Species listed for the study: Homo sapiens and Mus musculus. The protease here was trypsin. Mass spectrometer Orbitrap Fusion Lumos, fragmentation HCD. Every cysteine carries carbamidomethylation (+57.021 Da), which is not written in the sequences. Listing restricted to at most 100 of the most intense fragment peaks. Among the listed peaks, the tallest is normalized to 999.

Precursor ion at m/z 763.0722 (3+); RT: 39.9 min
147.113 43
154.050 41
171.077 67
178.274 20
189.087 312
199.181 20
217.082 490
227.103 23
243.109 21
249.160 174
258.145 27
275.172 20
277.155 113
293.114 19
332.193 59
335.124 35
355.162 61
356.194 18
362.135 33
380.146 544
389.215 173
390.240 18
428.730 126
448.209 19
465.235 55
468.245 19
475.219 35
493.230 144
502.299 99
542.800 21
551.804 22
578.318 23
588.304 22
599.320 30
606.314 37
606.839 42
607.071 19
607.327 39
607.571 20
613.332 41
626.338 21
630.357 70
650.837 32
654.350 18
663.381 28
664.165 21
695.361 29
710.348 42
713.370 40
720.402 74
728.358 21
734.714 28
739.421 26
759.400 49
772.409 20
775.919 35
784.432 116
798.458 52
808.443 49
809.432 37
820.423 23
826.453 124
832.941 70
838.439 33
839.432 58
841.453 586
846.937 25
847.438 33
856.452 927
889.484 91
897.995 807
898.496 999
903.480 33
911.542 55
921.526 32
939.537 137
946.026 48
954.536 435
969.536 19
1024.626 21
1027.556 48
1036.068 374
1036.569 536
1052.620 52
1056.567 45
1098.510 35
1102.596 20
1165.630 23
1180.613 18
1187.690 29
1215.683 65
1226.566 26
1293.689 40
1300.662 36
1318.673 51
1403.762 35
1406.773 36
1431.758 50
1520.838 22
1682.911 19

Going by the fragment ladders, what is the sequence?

From precursor m/z 763.0722 and charge 3+, the neutral mass comes to 2286.195 Da.

y series | from C-terminus | start H2O + H+ (19.018):
y1 147.113: +128.095 = K
y2 275.172: +128.059 = Q
y3 332.193: +57.021 = G
y4 389.215: +57.022 = G
y5 502.299: +113.084 = L/I
y6 630.357: +128.058 = Q
y7 759.400: +129.043 = E
y8 856.452: +97.052 = P
y9 969.536: +113.084 = L/I
y10 1056.567: +87.031 = S
Last y ion to MH+: 1230.64 = an unresolved gap

With a proton (1.007) as the starting point, the b ladder from the N-terminus reads:
b2 217.082: +216.075 = a gap that fits D + T, or E + S (order open)
b3 380.146: +163.064 = Y
b4 493.230: +113.084 = L/I
b5 606.314: +113.084 = L/I
b 1318.673: +712.359 = an unresolved gap
b 1431.758: +113.085 = L/I

Across the two ladders, b 606.314 to the complement of y 1056.567: 625.33 = an unresolved gap

The steps fix <216.075>YLL<625.33>SLPEQLGGQK, where a mass stands for residues that they leave open. I and L are not distinguished.

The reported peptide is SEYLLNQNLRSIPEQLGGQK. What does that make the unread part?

216.075: SE, 216.075 by calculation
625.33: NQNLR, 625.330 by calculation
Peptide mass: 2286.197 Da (calculated).

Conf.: 99%
Assignments: y1 (147.113); a2 (189.087); b2 (217.082); internal PE (227.103); internal NQ (243.109); internal YL-CO (249.160); y2-NH3 (258.145); y2 (275.172); internal YL (277.155); internal EY (293.114); y3 (332.193); internal PEQ (355.162); internal LNQ (356.194); b3-H2O (362.135); b3 (380.146); y4 (389.215); internal YLL (390.240); y8^2+ (428.730); a4 (465.235); internal IPEQ (468.245); b4-H2O (475.219); b4 (493.230); y5 (502.299); a5 (578.318); b5-H2O (588.304); b5 (606.314); y11^2+ (606.839); y6-NH3 (613.332); y6 (630.357); b11-H2O^2+ (650.837); y12^2+ (663.381); y13^2+ (720.402); y7 (759.400); y14-NH3^2+ (775.919); y14^2+ (784.432); b14-H2O^2+ (820.423); y15-NH3^2+ (832.941); y8-H2O (838.439); y8-NH3 (839.432); y15^2+ (841.453); y8 (856.452); y16-NH3^2+ (889.484); y16^2+ (897.995); y16^2+ isotope (898.496); y17-NH3^2+ (946.026); y17^2+ (954.536); y9 (969.536); y18-NH3^2+ (1027.556); y18^2+ (1036.068); y18^2+ isotope (1036.569); y10 (1056.567); b11-H2O (1300.662); b11 (1318.673); a12 (1403.762); b12 (1431.758)